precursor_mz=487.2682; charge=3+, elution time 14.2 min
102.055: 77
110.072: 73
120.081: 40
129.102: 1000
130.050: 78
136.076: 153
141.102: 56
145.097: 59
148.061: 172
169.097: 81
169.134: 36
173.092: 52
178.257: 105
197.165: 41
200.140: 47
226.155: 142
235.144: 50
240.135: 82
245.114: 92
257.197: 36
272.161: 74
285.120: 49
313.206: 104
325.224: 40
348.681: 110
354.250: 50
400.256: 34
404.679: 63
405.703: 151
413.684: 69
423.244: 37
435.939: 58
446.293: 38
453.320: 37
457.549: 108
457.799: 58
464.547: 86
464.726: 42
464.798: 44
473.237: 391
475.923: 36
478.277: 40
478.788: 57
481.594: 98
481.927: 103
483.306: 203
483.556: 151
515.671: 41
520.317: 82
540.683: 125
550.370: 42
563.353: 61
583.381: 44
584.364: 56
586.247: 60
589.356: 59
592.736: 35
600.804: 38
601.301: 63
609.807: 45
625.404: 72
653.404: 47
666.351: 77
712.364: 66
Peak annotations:
  148.061 y1+ +E
  285.120 y2+ +H
  586.247 y5+ +DVS
  609.807 y10++
  666.351 y11++ +I
  130.050 y1-H2O+
  600.804 y10-H2O++
  601.301 y10-NH3++
  481.594 precursor-NH3+++
  102.055 immonium E
  110.072 immonium H
  120.081 immonium F
  481.927 precursor-NH3+++ M+1
What it could be:
1) KIQKFTKDVSHE (90%)
Molecular formula: C65H106N18O20
Share of listed intensity explained: 17%
Bond coverage: 5 of 11
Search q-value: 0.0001
From protein: E3 ubiquitin-protein ligase RBBP6 (RBBP6, Q7Z6E9)
Position in protein: 1372-1383
Taxon: Homo sapiens

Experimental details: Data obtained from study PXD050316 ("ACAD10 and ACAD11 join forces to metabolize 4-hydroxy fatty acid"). Derived from Homo sapiens. Sample details: material: cell lysate affinity pull-down; extract: anti-HA pull-down. Proteolysis was carried out with Glu-C. Mass spectrometer: Orbitrap Fusion Lumos. Fragmentation method: HCD.